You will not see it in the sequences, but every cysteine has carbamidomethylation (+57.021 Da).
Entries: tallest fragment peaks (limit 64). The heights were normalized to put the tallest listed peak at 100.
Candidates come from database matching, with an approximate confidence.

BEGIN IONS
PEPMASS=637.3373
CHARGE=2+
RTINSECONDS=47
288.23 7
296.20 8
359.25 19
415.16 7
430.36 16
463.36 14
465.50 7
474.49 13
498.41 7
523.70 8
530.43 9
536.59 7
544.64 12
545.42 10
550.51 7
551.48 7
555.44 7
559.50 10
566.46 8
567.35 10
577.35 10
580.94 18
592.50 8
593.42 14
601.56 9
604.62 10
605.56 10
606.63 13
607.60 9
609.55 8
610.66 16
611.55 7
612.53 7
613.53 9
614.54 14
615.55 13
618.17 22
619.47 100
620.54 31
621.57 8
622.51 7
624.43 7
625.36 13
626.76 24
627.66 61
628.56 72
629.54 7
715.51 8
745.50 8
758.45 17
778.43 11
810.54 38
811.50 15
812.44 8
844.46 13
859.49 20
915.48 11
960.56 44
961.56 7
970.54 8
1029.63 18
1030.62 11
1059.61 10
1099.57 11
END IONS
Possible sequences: {"(ac)-ATVTTDNVAALR": "80%", "another sequence or form": "20%"}
Interpreted peaks:
288.23 y2
296.20 b3-18
359.25 y3
415.16 b4
430.36 y4
498.41 b5-18
530.43 y10^2
580.94 y11^2
628.56 precursor-18^2
745.50 b7
758.45 y7
844.46 b8
859.49 y8
915.48 b9
960.56 y9
961.56 y9+i
1059.61 y10
1099.57 b11

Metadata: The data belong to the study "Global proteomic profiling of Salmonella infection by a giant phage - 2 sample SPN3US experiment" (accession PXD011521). Enzyme: trypsin. Mass spectrometer: LTQ Orbitrap Velos. Expect fragment mass errors of up to 0.5 m/z.